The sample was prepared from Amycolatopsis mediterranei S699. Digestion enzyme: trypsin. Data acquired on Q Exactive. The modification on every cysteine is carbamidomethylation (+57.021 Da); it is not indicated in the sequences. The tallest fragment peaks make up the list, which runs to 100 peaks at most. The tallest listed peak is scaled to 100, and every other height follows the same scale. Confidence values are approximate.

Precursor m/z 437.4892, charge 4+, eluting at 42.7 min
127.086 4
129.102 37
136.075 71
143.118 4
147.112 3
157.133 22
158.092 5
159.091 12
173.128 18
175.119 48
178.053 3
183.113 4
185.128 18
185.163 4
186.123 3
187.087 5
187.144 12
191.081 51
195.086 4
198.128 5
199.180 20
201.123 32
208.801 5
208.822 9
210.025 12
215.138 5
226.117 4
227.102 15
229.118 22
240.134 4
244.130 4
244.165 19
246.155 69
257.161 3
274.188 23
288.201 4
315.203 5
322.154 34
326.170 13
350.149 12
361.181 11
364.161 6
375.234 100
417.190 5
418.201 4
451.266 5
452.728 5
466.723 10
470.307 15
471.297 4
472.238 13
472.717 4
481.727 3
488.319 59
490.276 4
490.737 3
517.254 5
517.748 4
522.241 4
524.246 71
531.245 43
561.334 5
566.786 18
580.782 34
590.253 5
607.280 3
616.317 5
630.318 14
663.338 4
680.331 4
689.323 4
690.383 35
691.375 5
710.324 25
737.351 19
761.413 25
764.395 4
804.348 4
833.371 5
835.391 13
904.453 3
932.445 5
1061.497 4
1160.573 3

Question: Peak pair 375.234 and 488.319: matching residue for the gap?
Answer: Subtraction gives 113.085, which matches the residue mass of leucine or isoleucine (L/I) (113.084).

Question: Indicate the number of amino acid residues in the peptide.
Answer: 15 residues.

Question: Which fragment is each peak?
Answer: {"158.092": "y1-NH3", "175.119": "y1", "201.123": "a2", "229.118": "b2", "257.161": "y2-NH3", "274.188": "y2", "326.170": "internal-PEV", "364.161": "internal-PEH", "375.234": "y3", "418.201": "b7++", "466.723": "b8++", "470.307": "y4-H2O", "471.297": "y4-NH3", "472.238": "b4", "488.319": "y4", "522.241": "b9-H2O++", "531.245": "b9++", "580.782": "b10++", "590.253": "internal-PEHPE", "630.318": "b11++", "680.331": "b6-H2O", "689.323": "internal-PEHPEV", "835.391": "b7", "904.453": "a8", "932.445": "b8", "1061.497": "b9", "1160.573": "b10"}

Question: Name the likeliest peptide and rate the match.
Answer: VEKDPEHPEVVLTVR [99%]

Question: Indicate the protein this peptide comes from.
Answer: DNA-binding response regulator MtrA (RAM_41070, A0A9R0P5H1), residues 202 to 216.

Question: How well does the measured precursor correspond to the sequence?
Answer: Referenced to the computed m/z of 437.4901, the error is -2.0 ppm.